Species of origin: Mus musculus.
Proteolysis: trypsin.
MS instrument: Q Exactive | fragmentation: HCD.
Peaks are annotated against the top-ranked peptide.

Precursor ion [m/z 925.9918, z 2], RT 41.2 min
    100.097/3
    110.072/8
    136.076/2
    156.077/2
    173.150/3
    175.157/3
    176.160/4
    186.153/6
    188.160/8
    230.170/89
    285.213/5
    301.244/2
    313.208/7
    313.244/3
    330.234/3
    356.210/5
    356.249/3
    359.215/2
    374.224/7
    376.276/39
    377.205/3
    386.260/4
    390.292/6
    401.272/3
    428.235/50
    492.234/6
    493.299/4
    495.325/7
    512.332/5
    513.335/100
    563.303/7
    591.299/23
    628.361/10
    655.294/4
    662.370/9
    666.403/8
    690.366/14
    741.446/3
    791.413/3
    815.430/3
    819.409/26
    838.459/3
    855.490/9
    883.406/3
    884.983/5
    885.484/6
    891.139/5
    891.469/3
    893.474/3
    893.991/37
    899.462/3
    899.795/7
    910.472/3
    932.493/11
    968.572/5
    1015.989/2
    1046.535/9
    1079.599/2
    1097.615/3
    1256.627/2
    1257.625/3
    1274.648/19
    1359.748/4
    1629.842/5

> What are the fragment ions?
513.335 [y2] | 230.170 [intact tag] | 428.235 [b2-CH4SO] | 376.276 [y1] | 893.991 [prec-CH4SO^2] | 819.409 [b5-CH4SO] | 591.299 [b3-CH4SO] | 1274.648 [b9-CH4SO] | 690.366 [b4-CH4SO] | 932.493 [b6-CH4SO] | 628.361 [y3] | 855.490 [y5] | 1046.535 [b7-CH4SO] | 110.072 [imm(H)] | 495.325 [y2-H2O] | 492.234 [b2] | 968.572 [y6] | 655.294 [b3] | 1359.748 [y9] | 1097.615 [y7] | 883.406 [b5] | 377.205 [b1] | 741.446 [y4] | 838.459 [y5-NH3] | 1079.599 [y7-H2O] | 136.076 [imm(Y)]

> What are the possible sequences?
[TMT6plex]-M[Oxidation]DYVEINIDHK[TMT6plex] 0.99

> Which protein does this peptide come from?
Vigilin (Hdlbp, Q8VDJ3), residues 435 to 445.

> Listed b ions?
b1, b2, b3 and b5.

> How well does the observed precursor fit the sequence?
Error +2.2 ppm vs. calculated m/z 925.9898.